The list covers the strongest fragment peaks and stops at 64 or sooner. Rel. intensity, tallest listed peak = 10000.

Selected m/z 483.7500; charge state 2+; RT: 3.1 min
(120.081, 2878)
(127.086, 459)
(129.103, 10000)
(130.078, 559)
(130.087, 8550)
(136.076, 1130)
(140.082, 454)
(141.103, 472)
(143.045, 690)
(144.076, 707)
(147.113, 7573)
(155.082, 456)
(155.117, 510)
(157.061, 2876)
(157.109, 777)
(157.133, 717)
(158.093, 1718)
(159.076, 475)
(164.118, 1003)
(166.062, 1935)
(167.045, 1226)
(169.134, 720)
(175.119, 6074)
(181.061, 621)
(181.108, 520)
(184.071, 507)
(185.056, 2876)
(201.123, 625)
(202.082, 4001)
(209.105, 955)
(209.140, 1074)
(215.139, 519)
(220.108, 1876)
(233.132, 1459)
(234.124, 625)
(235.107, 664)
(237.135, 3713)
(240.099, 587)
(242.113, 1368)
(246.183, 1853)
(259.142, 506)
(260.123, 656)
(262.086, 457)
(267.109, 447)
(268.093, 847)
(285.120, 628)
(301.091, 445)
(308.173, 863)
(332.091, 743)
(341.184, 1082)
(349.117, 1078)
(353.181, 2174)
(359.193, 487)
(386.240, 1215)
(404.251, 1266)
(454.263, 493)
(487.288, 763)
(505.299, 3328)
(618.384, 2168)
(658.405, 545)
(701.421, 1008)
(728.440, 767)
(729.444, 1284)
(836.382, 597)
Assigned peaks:
147.11	y1
246.18	y2
404.25	y4
505.30	y5
618.38	y6
202.08	b2
349.12	b3
129.10	y1-H2O
130.09	y1-NH3
386.24	y4-H2O
487.29	y5-H2O
701.42	y7-CH4SO
184.07	b2-H2O
185.06	b2-NH3
285.12	b3-CH4SO
332.09	b3-NH3
242.11	internal TGT-H2O
260.12	internal TGT
359.19	internal TGTV
Sequences that fit:
#1 SNM[Oxidation]ITGTVK (prob. 0.99)
Formula: C39H71N11O15S
Backbone bonds with an ion: 6 of 8
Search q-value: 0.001
Precursor neutral mass: 965.485 Da
Stretches of unproven order: S1-N2, G6-T7

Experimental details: Organisms in this study: Aeromonas bestiarum and Aeromonas rivuli. Experimental condition: strain: DSM 13956; material: culture supernatant (secretome); medium: M9 minimal medium with amorphous chitin 0.5 g/L. The protease used was trypsin. Data were collected with HCD fragmentation on Q Exactive HF.